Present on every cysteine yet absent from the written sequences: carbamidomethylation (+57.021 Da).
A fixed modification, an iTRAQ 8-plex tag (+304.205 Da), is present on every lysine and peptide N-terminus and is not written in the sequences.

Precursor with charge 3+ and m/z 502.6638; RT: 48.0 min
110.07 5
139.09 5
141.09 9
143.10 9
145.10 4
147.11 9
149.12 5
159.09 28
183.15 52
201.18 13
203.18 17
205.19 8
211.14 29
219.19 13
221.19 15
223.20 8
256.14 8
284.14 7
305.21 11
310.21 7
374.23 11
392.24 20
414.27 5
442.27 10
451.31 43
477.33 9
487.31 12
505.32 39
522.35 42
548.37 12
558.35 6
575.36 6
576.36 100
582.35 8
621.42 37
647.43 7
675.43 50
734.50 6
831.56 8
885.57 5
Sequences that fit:
  SLAVPIVAK - 99%
Monoisotopic mass: 1504.9802 Da
Mass error: -7.1 ppm
Intensity explained: 71%
Backbone bonds with an ion: 8 of 8
Observed mass: 1504.970 Da
Order not fixed by the main ion series: none
Matched peaks: {"y1 +K": 451.31, "y2 +A": 522.35, "y3 +V": 621.42, "y4 +I": 734.50, "y5 +P": 831.56, "b1 +S": 392.24, "b2 +L": 505.32, "b3 +A": 576.36, "b4 +V": 675.43, "b6 +PI": 885.57, "b2-H2O": 487.31, "b3-H2O": 558.35, "a2": 477.33, "a3": 548.37, "a4": 647.43, "PI-CO internal": 183.15, "PI internal": 211.14, "VPI internal": 310.21, "whole tag": 305.21}

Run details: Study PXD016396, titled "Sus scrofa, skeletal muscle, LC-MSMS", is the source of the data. The sample under study is from Sus scrofa domesticus. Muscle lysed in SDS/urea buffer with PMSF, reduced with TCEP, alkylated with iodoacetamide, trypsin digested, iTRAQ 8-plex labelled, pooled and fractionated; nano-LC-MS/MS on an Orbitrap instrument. Recorded for this sample: run type: fraction series; strain: Duroc x Landrace x Large White crossbred; material: longissimus dorsi skeletal muscle; multiplexed diets: control (1.31% lysine), lysine deficiency (0.83% lysine), lysine rescue, pooled reference; fraction: 8. Proteins were subjected to digestion with trypsin. Which instrument and fragmentation? Orbitrap Fusion and HCD.